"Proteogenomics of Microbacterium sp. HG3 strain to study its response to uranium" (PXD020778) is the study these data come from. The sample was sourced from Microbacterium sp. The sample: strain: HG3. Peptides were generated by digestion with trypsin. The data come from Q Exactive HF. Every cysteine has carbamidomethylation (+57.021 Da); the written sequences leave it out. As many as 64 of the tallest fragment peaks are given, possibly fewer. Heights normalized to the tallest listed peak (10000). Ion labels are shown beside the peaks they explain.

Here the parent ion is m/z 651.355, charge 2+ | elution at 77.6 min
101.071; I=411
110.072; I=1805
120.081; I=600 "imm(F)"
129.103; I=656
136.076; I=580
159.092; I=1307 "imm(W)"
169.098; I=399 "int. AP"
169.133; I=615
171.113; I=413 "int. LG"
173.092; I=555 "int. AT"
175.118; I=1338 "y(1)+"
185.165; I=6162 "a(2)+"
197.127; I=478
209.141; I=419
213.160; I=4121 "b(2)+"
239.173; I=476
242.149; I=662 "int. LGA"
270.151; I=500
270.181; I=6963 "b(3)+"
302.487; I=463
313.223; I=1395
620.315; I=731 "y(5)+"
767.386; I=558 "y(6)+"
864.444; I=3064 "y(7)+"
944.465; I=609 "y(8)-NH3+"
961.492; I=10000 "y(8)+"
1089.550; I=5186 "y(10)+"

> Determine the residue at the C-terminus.
The residue is arginine (R).

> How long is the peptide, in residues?
12 amino acid residues.

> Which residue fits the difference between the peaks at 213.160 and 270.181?
A difference of 57.021 is observed; it matches glycine (G), residue mass 57.021.

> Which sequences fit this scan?
VLGAPPFSWATR
Probability: 99%

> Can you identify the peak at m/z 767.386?
m/z 767.386 is labelled y(6)+, which refers to the last 6 residues (FSWATR), charge 1+.

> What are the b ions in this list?
b2 and b3.

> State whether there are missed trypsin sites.
There are none.